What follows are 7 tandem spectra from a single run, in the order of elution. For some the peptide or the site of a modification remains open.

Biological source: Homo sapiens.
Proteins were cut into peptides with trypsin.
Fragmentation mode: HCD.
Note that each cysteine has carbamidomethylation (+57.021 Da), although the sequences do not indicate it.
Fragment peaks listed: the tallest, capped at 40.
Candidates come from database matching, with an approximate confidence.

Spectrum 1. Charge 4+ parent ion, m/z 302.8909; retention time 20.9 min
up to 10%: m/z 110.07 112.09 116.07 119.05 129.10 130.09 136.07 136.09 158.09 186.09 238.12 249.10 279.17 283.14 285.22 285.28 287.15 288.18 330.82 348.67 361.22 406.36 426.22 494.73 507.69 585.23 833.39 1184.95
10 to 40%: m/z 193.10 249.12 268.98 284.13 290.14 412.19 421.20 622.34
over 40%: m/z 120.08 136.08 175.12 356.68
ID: GYFEHREDR (confidence 0.99)
Bonds covered: 5 of 8
Protein: Heterogeneous nuclear ribonucleoprotein U-like protein 1 (HNRNPUL1, Q9BUJ2)
Taxon: Homo sapiens
Precursor neutral mass: 1207.534 Da
Matched peaks:
m/z 110.07: imm H
m/z 112.09: imm R-NH3
m/z 120.08: imm F
m/z 136.08: imm Y
m/z 158.09: y1-NH3
m/z 175.12: y1
m/z 193.10: a2
m/z 238.12: y5 3+
m/z 290.14: y2
m/z 356.68: y5 2+
m/z 412.19: y6-H2O 2+
m/z 421.20: y6 2+
m/z 494.73: y7 2+

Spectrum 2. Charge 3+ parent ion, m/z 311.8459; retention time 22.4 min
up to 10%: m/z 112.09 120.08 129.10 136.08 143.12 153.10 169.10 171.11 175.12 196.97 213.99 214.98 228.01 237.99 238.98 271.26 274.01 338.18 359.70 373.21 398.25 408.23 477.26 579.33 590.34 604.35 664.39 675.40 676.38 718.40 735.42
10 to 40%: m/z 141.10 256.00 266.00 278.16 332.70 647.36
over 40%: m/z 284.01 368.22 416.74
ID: TPAGIRYR (confidence 0.99)
Bonds covered: 5 of 7
Protein: Soluble calcium-activated nucleotidase 1 (CANT1, Q8WVQ1)
Taxon: Homo sapiens
Precursor neutral mass: 932.516 Da
Matched peaks:
m/z 112.09: imm R-NH3
m/z 136.08: imm Y
m/z 141.10: int PA-CO
m/z 169.10: int PA
m/z 171.11: a2
m/z 175.12: y1
m/z 278.16: y7 3+
m/z 332.70: y5 2+
m/z 338.18: y2
m/z 359.70: y6-NH3 2+
m/z 368.22: y6 2+
m/z 398.25: int AGIR
m/z 408.23: y7-NH3 2+
m/z 416.74: y7 2+
m/z 477.26: y3-NH3
m/z 579.33: b6-NH3
m/z 590.34: y4-NH3
m/z 647.36: y5-NH3
m/z 664.39: y5
m/z 718.40: y6-NH3
m/z 735.42: y6

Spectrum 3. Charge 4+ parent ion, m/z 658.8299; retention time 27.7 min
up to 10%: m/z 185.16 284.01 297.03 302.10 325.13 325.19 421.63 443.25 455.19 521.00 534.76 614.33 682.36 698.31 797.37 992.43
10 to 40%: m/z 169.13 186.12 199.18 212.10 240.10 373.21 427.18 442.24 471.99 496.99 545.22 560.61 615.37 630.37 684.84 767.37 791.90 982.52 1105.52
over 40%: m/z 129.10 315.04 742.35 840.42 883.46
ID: GKPNIGQEQPVDDAAEVPQREPEK as its M+1 isotope (confidence 0.90)
Bonds covered: 8 of 23
Protein: Protein OS-9 (OS9, Q13438)
Taxon: Homo sapiens
Precursor neutral mass: 2631.290 Da (M+1 peak)
Matched peaks:
m/z 129.10: y1-H2O
m/z 186.12: b2
m/z 212.10: int PN
m/z 302.10: int DDA
m/z 325.19: int PNI
m/z 373.21: y3
m/z 427.18: int PVDD
m/z 442.24: y7 2+
m/z 560.61: y15 3+
m/z 684.84: y12 2+
m/z 742.35: y13 2+
m/z 791.90: y14 2+
m/z 840.42: y15 2+
m/z 883.46: y7
m/z 982.52: y8

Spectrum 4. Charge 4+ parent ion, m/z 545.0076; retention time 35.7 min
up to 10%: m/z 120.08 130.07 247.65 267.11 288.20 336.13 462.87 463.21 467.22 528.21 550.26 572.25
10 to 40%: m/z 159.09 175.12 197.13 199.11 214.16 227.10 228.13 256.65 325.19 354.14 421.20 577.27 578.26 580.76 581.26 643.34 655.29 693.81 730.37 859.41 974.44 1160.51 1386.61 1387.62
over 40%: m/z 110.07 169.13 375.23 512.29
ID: PVQLSEHPEWN[+0.9840]ESMHSLR (confidence 0.99)
Bonds covered: 12 of 17
Protein: Soluble calcium-activated nucleotidase 1 (CANT1, Q8WVQ1)
Taxon: Homo sapiens
Precursor neutral mass: 2176.001 Da
Matched peaks:
m/z 110.07: imm H
m/z 159.09: imm W
m/z 169.13: a2
m/z 175.12: y1
m/z 197.13: b2
m/z 199.11: int PE-CO
m/z 227.10: int PE
m/z 228.13: int VQ
m/z 247.65: y4-H2O 2+
m/z 256.65: y4 2+
m/z 267.11: int EH
m/z 288.20: y2
m/z 325.19: b3
m/z 336.13: int SEH-H2O
m/z 354.14: int SEH
m/z 375.23: y3
m/z 421.20: y7-H2O 2+
m/z 462.87: y11 3+
m/z 463.21: y11 3+ isotope
m/z 467.22: int LSEH
m/z 512.29: y4
m/z 528.21: int PEWN[+0.9840]
m/z 572.25: y9-NH3 2+
m/z 580.76: y9 2+
m/z 581.26: y9 2+ isotope
m/z 643.34: y5
m/z 693.81: y11 2+
m/z 730.37: y6
m/z 859.41: y7
m/z 974.44: y8
m/z 1160.51: y9
m/z 1386.61: y11
m/z 1387.62: y11 isotope

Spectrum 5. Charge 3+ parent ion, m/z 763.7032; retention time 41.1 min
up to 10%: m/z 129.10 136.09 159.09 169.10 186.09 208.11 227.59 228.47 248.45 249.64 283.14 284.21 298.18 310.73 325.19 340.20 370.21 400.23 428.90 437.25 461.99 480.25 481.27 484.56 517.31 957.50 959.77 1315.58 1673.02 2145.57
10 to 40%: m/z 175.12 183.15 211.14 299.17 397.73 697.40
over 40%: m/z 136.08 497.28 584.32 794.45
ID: LGQAPAN[+0.9840]WYNDTYPLSPPQR (confidence 0.45); alternatively LGQAPANWYN[+0.9840]DTYPLSPPQR (confidence 0.40)
Too few site-determining ions to place the modification firmly.
Protein: Soluble calcium-activated nucleotidase 1 (CANT1, Q8WVQ1)
Taxon: Homo sapiens
Precursor neutral mass: 2288.088 Da
Matched peaks, assuming the first:
m/z 136.08: imm Y
m/z 159.09: imm W
m/z 169.10: int AP
m/z 175.12: y1
m/z 183.15: int PL-CO
m/z 186.09: int GQ
m/z 211.14: int PL
m/z 298.18: int PLS
m/z 299.17: b3
m/z 340.20: y6-H2O 2+
m/z 370.21: b4
m/z 397.73: y7 2+
m/z 400.23: y3
m/z 480.25: y4-NH3
m/z 497.28: y4
m/z 584.32: y5
m/z 697.40: y6
m/z 794.45: y7

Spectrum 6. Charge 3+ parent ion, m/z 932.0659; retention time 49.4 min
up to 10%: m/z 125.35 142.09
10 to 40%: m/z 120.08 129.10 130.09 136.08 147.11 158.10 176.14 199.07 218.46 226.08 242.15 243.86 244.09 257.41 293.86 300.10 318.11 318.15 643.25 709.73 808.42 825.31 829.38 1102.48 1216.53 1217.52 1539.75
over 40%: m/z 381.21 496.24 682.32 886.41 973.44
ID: ADMVNEDLLSDGTSENESGFWDSFK as its M+1 isotope (confidence 0.90)
Bonds covered: 10 of 24
Protein: UDP-glucose:glycoprotein glucosyltransferase 1 (UGGT1, Q9NYU2)
Taxon: Homo sapiens
Precursor neutral mass: 2793.176 Da (M+1 peak)
Matched peaks:
m/z 120.08: imm F
m/z 129.10: y1-H2O
m/z 130.09: y1-NH3
m/z 147.11: y1
m/z 226.08: int NE-H2O
m/z 244.09: int NE
m/z 300.10: b3-H2O
m/z 318.11: b3
m/z 381.21: y3
m/z 496.24: y4
m/z 643.25: b6-NH3
m/z 682.32: y5
m/z 829.38: y6
m/z 886.41: y7
m/z 973.44: y8
m/z 1102.48: y9
m/z 1216.53: y10

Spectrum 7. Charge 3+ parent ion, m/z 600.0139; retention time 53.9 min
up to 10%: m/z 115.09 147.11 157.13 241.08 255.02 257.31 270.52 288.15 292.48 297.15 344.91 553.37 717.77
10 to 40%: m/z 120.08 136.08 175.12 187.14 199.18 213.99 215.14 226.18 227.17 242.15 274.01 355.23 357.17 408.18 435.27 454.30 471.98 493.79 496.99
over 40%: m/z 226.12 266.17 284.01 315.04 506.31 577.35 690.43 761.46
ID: LLQVVEEPQALAAFLR as its M+1 isotope (confidence 0.90)
Bonds covered: 11 of 15
Protein: Glutamate-rich WD repeat-containing protein 1 (GRWD1, Q9BQ67)
Taxon: Homo sapiens
Precursor neutral mass: 1797.020 Da (M+1 peak)
Matched peaks:
m/z 120.08: imm F
m/z 175.12: y1
m/z 199.18: a2
m/z 226.12: int PQ
m/z 227.17: b2
m/z 242.15: int LQ
m/z 297.15: int PQA
m/z 355.23: b3
m/z 435.27: y3
m/z 454.30: b4
m/z 493.79: y9 2+
m/z 506.31: y4
m/z 553.37: b5
m/z 577.35: y5
m/z 690.43: y6
m/z 761.46: y7